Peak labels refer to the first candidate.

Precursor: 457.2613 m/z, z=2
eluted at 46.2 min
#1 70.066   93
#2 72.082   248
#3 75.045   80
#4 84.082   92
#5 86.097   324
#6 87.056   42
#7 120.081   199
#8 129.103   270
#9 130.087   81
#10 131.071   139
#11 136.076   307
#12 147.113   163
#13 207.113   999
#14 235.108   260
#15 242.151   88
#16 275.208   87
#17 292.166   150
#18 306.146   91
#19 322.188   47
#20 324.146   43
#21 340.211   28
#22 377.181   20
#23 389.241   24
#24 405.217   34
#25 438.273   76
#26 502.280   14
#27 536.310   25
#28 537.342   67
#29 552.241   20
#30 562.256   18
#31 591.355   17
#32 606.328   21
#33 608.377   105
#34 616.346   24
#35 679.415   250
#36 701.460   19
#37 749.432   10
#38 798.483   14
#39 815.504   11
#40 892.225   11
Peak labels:
ion	m/z
immonium V	72.082
immonium K-NH3	84.082
immonium F	120.081
y1-H2O	129.103
y1-NH3	130.087
immonium Y	136.076
y1	147.113
a2	207.113
b2	235.108
internal-AAV	242.151
y2	275.208
internal-YK	292.166
b3	306.146
y6 2+	340.211
b4	377.181
internal-AAVY	405.217
y3	438.273
y4	537.342
y5-NH3	591.355
y5	608.377
y6	679.415
Top candidate: SFAAVYKK
Estimated confidence: confident
Modified residues: none; Elemental formula: C44H68N10O11; Theoretical neutral mass: 912.5069 Da; Error: +1.3 ppm; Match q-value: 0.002; Source protein: 40S ribosomal protein S7 (PF3D7_1302800, Q8IET7); Organism: Plasmodium falciparum; Precursor neutral mass: 912.508 Da; Termini: one end was not made by the enzyme

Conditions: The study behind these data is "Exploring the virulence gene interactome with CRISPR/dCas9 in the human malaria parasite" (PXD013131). Organism(s): Plasmodium falciparum 3D7. Sample conditions: strain: 3D7. The digest was prepared with trypsin. Fragmentation was carried out by HCD, with Q Exactive HF-X as the instrument.